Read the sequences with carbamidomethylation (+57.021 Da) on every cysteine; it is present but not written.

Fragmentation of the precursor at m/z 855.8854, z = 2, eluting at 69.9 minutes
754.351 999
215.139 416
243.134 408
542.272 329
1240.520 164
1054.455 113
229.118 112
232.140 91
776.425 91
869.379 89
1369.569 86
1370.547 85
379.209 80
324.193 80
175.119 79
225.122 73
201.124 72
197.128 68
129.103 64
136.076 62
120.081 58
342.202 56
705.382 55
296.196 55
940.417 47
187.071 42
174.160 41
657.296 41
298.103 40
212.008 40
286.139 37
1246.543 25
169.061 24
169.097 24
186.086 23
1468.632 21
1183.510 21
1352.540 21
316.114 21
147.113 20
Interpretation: ELVEGENADPDYFGR
Estimated confidence: 0.99
Calculated mass: 1709.7533 Da
Mass error: +1.7 ppm
Intensity explained: 83%
Cleavages seen: 11 of 14
Observed mass: 1709.756 Da
Order not fixed by the main ion series: E1-L2, E6-N7, P10-D11
What each peak is: 754.351 [y6]; 215.139 [a2]; 243.134 [b2]; 542.272 [y4]; 1240.520 [y11]; 229.118 [VE internal]; 232.140 [y2]; 869.379 [y7]; 1369.569 [y12]; 379.209 [y3]; 324.193 [b3-H2O]; 175.119 [y1]; 225.122 [b2-H2O]; 201.124 [VE-CO internal]; 136.076 [immonium Y]; 120.081 [immonium F]; 342.202 [b3]; 940.417 [y8]; 187.071 [EG internal]; 298.103 [EGE-H2O internal]; 286.139 [VEG internal]; 169.061 [EG-H2O internal]; 186.086 [NA internal]; 1468.632 [y13]; 1183.510 [y10]; 1352.540 [y12-NH3]; 316.114 [EGE internal]

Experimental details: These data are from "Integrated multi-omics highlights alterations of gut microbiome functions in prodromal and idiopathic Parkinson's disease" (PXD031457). Multi-omics study (metagenomics, metatranscriptomics, metabolomics and metaproteomics) of fecal microbiomes from people with Parkinson's disease, people with idiopathic REM sleep behaviour disorder (a prodrome of Parkinson's disease) and healthy controls. These runs are label-free metaproteomics of stool samples, aimed at functional differences of the gut microbiome between the groups. Fecal proteins reduced (DTT), alkylated (iodoacetamide), SP3 bead clean-up, trypsin digestion, two peptide elution fractions; nanoLC on Acclaim PepMap C18 coupled via TriVersa NanoMate to Q Exactive HF, full MS 350-1550 m/z at 120,000 resolution, label-free. The sample: organism: human gut metagenome; material: feces. Digestion protease: trypsin. The data come from Q Exactive HF.